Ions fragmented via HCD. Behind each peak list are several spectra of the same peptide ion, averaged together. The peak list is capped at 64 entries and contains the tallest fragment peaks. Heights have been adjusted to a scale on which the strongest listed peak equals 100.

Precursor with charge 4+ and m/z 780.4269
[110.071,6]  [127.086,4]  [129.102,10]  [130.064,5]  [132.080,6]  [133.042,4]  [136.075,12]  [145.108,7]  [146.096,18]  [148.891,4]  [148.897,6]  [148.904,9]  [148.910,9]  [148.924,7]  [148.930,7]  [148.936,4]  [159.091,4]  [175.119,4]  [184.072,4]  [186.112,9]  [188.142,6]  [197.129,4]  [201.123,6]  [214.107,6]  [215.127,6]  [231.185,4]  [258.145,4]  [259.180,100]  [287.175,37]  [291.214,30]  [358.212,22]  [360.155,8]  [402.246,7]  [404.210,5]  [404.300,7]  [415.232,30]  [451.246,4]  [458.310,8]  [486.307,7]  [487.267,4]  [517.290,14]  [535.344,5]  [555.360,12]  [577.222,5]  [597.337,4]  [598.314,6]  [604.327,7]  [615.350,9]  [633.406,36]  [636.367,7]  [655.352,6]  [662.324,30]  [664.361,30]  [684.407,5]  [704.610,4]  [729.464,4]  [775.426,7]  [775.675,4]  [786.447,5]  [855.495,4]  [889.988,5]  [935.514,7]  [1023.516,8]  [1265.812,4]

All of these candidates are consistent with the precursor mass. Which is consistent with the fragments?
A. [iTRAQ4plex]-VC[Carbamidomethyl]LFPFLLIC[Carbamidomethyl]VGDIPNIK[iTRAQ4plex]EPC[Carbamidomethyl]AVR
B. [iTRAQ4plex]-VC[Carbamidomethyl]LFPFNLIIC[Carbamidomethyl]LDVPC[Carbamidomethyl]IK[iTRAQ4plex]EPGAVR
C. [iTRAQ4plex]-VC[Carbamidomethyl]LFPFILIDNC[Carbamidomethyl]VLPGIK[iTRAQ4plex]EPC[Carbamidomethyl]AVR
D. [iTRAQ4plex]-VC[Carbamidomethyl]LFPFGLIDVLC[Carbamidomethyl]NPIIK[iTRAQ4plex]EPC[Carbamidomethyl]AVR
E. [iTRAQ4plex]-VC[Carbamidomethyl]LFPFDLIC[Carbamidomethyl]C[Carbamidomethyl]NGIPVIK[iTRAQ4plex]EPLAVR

Option E.

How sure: 0.99
Interpreted peaks: {"133.04": "imm(C(cam))", "145.11": "whole tag", "175.12": "y1", "358.21": "int. LFP", "360.16": "int. PFD", "404.21": "b2", "458.31": "y4", "517.29": "b3", "535.34": "y8++", "555.36": "y5", "633.41": "y10++", "636.37": "a4", "664.36": "b4", "684.41": "y6", "855.50": "y14++", "935.51": "y15++", "1023.52": "b7", "1265.81": "y10"}